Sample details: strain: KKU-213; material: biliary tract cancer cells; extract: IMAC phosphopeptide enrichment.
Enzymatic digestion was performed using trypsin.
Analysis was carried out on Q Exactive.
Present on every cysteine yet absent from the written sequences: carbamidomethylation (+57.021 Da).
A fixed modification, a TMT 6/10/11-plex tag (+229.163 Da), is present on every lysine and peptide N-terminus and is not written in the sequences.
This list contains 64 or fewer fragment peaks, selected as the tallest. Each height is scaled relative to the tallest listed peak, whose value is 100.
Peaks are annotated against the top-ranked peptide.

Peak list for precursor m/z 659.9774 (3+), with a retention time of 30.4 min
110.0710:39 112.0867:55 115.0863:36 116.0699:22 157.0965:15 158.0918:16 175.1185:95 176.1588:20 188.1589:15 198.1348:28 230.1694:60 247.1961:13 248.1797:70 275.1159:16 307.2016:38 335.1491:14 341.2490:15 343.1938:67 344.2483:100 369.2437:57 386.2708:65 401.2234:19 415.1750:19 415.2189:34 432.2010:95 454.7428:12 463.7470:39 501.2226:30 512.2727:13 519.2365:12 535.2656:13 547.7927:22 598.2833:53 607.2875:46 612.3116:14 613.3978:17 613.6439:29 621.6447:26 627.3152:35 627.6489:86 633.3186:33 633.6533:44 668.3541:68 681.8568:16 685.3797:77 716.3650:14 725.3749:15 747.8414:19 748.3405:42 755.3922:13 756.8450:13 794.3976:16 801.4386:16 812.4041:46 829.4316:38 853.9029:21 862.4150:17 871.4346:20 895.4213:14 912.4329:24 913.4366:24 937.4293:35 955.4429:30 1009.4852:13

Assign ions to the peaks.
175.1185 y1 | 335.1491 y2 | 432.2010 y3 | 386.2708 b1 | 685.3797 b4 | 343.1938 b4²⁺ | 829.4316 b6 | 415.2189 b6²⁺ | 463.7470 b7²⁺ | 512.2727 b8²⁺ | 547.7927 b9²⁺ | 612.3116 b10²⁺ | 158.0918 y1-NH3 | 415.1750 y3-NH3 | 501.2226 y4-H3PO4 | 598.2833 y11-H3PO4²⁺ | 747.8414 y14-H3PO4²⁺ | 668.3541 b4-NH3 | 755.3922 b5-NH3 | 812.4041 b6-NH3 | 454.7428 b7-H2O²⁺ | 801.4386 a6 | 627.3152 precursor-H3PO4³⁺ | 112.0867 Imm-R-NH3 | 230.1694 whole tag

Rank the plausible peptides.
RPSDSGPPAERS(ph)PCR (confidence 0.99)

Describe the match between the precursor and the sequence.
Error +0.7 ppm vs. calculated m/z 659.9770.

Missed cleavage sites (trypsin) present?
1 in total, after R11.

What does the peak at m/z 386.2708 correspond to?
Peak at m/z 386.2708, assigned b1: the first residue (R), charge 1+.

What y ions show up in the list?
y1, y2 and y3.